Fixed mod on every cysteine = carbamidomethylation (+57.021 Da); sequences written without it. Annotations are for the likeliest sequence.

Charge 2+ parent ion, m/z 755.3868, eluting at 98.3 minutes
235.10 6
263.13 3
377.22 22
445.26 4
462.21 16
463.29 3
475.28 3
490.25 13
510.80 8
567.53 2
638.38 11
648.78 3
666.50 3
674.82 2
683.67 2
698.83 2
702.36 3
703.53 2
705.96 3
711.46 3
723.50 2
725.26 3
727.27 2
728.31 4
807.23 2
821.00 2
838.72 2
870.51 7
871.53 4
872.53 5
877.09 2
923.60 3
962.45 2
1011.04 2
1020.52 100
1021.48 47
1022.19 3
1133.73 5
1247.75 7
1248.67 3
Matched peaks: y3 = 475.28, y4 = 638.38, y6 = 923.60, y7 = 1020.52, y7²⁺ = 510.80, y8 = 1133.73, y8²⁺ = 567.53, y9 = 1247.75, b2 = 263.13, b3 = 377.22, b4 = 490.25, b7 = 872.53, a2 = 235.10, a4 or y6²⁺ = 462.21, y7 iso1 = 1021.48, y9 iso1 = 1248.67
Proposed sequence: YVNIPWVYWNR - 99%
Molecular formula: C75H100N18O16; Error: +1.7 ppm; Matched intensity: 78%; Cleavages seen: 6 of 10; Residues the ladder does not order: Y1-V2, W6-V7, W9-R11

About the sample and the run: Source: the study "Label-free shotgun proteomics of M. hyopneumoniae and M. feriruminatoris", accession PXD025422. Organisms in this study: Mesomycoplasma hyopneumoniae 232 and Mycoplasma feriruminatoris. Recorded for this sample: strain: 232; material: cells; medium: Hayflick medium without glucose with 0.5% sodium pyruvate; time: 48 h growth. enzyme=trypsin. Spectra were acquired by CID fragmentation; the instrument was LTQ Orbitrap Velos. Low-resolution MS/MS; allow 0.5 m/z on fragment masses.